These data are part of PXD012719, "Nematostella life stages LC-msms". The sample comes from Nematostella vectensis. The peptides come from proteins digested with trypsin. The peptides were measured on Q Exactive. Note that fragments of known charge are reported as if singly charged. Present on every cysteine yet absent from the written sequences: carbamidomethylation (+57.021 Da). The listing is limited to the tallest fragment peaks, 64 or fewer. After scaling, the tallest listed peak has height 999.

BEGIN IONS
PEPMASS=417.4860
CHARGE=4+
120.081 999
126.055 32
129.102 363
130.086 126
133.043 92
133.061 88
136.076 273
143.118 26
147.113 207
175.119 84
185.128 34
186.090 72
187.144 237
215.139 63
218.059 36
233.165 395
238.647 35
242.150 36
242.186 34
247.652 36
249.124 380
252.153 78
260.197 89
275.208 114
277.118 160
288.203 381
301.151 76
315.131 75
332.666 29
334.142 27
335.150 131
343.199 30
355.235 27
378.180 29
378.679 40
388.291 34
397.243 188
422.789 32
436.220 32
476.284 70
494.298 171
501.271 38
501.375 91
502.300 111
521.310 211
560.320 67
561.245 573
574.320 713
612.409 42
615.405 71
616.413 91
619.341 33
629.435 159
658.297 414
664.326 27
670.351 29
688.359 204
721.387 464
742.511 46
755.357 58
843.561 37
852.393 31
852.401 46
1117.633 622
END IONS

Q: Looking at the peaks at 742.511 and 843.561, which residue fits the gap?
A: They sit 101.050 apart, and that matches threonine (T) (residue mass 101.048).

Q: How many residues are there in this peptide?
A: Its length is 14 residues.

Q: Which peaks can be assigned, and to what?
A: 147.113 y1; 275.208 y2; 388.291 y3; 501.375 y4; 629.435 y5; 742.511 y6; 843.561 y7; 502.300 y8 2+; 436.220 b4; 664.326 b6; 332.666 b6 2+; 129.102 y1-H2O; 130.086 y1-NH3; 612.409 y5-NH3; 688.359 b12-NH3 2+; 133.043 C(cam) immonium; 136.076 Y immonium

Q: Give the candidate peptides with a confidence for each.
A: YKGSIDCTIQILKK (0.99)

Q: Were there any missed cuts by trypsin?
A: Number missed: 2, directly after K2 and K13.